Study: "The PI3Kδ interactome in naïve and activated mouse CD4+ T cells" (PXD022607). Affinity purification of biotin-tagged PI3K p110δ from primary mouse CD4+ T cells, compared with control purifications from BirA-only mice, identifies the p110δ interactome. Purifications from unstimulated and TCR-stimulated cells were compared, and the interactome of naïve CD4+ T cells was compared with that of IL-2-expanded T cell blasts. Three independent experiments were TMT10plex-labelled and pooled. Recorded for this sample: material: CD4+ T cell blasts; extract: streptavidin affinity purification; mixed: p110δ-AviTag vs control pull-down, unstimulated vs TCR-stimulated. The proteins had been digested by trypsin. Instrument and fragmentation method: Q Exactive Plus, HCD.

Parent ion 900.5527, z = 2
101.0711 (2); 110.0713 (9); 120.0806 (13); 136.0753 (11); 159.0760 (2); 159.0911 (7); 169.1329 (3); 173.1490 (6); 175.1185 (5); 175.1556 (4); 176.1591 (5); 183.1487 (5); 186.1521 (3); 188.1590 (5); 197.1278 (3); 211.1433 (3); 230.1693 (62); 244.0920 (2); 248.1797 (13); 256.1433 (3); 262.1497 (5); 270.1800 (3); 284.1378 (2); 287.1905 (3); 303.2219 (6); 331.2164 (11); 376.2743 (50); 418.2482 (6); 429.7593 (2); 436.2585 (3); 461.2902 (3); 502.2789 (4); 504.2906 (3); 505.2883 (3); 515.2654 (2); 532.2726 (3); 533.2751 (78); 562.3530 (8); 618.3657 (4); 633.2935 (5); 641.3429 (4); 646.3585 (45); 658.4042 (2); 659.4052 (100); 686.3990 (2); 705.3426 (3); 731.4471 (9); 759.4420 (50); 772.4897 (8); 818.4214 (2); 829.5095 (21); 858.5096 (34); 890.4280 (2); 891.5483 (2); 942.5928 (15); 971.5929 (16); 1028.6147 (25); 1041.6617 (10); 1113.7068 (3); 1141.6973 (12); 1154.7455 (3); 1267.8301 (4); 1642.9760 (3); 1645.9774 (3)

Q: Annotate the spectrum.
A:
- 376.2743: y(1)+
- 562.3530: y(2)+
- 659.4052: y(3)+
- 772.4897: y(4)+
- 829.5095: y(5)+
- 942.5928: y(6)+
- 1041.6617: y(7)+
- 1154.7455: y(8)+
- 1267.8301: y(9)+
- 331.2164: b(1)+
- 418.2482: b(2)+
- 533.2751: b(3)+
- 646.3585: b(4)+
- 759.4420: b(5)+
- 858.5096: b(6)+
- 971.5929: b(7)+
- 1028.6147: b(8)+
- 1141.6973: b(9)+
- 515.2654: b(3)-H2O+
- 303.2219: a(1)+
- 618.3657: a(4)+
- 731.4471: a(5)+
- 1113.7068: a(9)+
- 891.5483: precursor-H2O++
- 183.1487: internal LP-CO
- 211.1433: internal LP
- 256.1433: internal PW-CO
- 270.1800: internal VLG
- 284.1378: internal PW
- 159.0911: imm. W
- 230.1693: cleaved tag

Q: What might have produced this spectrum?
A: [+229.1629]-TSDLIVLGLPWK[+229.1629]
Conf.: 0.99

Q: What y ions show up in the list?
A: y1, y2, y3, y4, y5, y6, y7, y8 and y9.